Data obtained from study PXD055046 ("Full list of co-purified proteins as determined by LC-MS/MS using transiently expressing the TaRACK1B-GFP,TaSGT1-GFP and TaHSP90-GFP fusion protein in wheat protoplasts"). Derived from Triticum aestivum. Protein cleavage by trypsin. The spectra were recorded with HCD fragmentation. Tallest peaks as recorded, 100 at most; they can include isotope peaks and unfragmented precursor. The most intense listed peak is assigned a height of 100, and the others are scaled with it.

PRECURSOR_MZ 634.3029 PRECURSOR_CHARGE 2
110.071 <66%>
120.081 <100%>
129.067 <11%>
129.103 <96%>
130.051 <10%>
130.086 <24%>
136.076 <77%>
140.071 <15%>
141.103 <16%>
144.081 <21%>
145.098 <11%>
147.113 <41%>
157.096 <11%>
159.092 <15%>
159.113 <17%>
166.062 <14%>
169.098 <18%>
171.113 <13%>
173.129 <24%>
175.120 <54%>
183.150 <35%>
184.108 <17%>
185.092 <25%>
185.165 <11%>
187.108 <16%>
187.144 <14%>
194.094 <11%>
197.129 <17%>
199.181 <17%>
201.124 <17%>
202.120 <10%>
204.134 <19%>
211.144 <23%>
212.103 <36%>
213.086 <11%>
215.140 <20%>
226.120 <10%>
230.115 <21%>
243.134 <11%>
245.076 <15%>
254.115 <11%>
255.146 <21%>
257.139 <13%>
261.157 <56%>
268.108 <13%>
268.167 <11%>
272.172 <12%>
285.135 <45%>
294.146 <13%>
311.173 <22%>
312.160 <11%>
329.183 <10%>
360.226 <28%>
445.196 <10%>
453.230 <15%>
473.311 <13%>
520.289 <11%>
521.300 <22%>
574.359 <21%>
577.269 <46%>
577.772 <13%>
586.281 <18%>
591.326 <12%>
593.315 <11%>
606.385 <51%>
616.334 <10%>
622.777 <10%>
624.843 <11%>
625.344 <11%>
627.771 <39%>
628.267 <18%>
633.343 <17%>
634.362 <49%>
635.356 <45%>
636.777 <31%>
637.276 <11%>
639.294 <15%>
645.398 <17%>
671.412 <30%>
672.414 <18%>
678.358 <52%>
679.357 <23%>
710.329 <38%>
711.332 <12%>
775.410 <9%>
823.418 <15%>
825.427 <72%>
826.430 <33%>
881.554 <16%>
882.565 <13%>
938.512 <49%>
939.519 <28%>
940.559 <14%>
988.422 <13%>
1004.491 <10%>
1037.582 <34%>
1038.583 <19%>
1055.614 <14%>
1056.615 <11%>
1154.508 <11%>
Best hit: LSDEIAADMFR - very likely
Modifications: none | Calculated monoisotopic mass: 1266.5914 Da | Mass error: -0.2 ppm | Share of listed intensity explained: 13% | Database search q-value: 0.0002
Annotation: immonium F at 120.081, a2 at 173.129, y1 at 175.120, b2 at 201.124, b4 at 445.196, y3 at 453.230, y5 at 639.294, y6 at 710.329, y6 13C at 711.332, y7 at 823.418
Looks chimeric with: QTVLFSATFPR [z=2] - b2 at 230.115, y2 at 272.172, b3 at 329.183, y4 at 520.289, y5 at 591.326, y6 at 678.358, y7 at 825.427, y8 at 938.512, y9 at 1037.582